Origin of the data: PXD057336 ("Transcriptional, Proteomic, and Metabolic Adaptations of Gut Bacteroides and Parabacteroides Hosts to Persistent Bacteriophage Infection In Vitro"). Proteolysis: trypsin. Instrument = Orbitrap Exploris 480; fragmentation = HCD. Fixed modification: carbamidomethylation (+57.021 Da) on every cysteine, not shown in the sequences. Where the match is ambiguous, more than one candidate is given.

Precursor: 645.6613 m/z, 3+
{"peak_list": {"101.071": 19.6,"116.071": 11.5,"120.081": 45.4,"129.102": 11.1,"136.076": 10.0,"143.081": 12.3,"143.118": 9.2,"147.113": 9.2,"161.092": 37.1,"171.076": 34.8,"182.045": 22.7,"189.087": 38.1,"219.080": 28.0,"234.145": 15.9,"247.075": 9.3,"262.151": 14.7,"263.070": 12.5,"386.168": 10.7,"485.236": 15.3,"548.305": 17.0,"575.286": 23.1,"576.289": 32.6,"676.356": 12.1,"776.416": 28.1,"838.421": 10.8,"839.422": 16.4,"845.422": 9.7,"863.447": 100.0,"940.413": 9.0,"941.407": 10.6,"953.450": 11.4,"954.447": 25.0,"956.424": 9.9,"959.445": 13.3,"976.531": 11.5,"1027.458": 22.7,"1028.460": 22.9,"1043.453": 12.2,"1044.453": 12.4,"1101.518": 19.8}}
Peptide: STQSVLDNNLSEVNSISK (confidence 90%)
Elemental formula: C79H135N23O33
Explained intensity: 45%
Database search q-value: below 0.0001
Precursor neutral mass: 1933.962 Da
Fragment annotation:
147.113 y1
234.145 y2
548.305 y5
776.416 y7
863.447 y8
976.531 y9
189.087 b2
959.445 b9
129.102 y1-H2O
171.076 b2-H2O
386.168 b4-H2O
485.236 b5-H2O
161.092 a2
101.071 immonium Q